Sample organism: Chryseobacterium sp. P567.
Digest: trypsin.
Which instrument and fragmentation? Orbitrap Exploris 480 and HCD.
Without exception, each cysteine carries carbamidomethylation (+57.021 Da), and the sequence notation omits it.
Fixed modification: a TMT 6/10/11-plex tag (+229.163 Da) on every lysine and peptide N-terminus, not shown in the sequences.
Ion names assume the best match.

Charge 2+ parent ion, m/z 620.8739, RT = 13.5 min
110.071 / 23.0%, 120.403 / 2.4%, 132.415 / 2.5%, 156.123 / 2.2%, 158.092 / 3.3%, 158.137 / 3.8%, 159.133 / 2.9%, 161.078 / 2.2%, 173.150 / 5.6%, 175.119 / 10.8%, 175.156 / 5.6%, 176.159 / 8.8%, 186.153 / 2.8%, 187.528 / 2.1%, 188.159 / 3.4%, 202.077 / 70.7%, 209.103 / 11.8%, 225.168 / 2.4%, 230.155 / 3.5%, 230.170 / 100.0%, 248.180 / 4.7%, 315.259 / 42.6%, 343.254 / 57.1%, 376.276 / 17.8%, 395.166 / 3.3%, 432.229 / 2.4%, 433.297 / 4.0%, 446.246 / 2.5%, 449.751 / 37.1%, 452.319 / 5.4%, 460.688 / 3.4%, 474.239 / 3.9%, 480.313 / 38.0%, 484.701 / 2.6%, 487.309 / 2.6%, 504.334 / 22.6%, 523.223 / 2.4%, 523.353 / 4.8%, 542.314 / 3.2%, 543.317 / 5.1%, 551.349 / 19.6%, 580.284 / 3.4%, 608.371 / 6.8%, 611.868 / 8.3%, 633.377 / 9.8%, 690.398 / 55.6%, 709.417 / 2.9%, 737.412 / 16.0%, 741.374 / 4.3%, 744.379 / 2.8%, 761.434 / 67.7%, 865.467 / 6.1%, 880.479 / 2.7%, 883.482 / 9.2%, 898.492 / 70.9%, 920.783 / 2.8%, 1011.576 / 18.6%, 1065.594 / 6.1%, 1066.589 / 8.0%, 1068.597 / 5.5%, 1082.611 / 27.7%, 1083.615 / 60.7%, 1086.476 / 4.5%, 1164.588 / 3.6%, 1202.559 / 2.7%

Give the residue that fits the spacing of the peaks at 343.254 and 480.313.
The residue mass of histidine (H) is 137.059, which matches the gap of 137.059.

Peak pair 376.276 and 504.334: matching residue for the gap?
gap=128.058; residue=glutamine (Q); residue mass=128.059

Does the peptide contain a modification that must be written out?
No, nothing to report.

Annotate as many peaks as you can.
{"y1 +K": 376.28, "y2 +Q": 504.33, "y3 +E": 633.38, "y4 +G": 690.40, "y5 +A": 761.43, "y6 +H": 898.49, "y6(2+)": 449.75, "b1 +I": 343.25, "b2 +H": 480.31, "b3 +A": 551.35, "b4 +G": 608.37, "b5 +E": 737.41, "b6 +Q": 865.47, "y2-NH3": 487.31, "y6-H2O": 880.48, "a1": 315.26, "a2": 452.32, "a3": 523.35, "a5": 709.42, "precursor-H2O(2+)": 611.87, "int(HA)": 209.10, "int(HAGE)": 395.17, "H immonium": 110.07, "tag ion": 230.17}

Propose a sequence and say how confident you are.
IHAGEQK
Probability correct: 0.99
Alternatives: none

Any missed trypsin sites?
Zero missed sites.

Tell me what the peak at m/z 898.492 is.
m/z 898.492 is due to y6, that is, the last 6 residues (HAGEQK), charge 1+.

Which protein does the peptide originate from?
Quinol:cytochrome C oxidoreductase (EG352_15735, A0A1Z3W7B9, Chryseobacterium indologenes), residues 249 to 255; the same sequence is also encoded elsewhere (other genes: 4).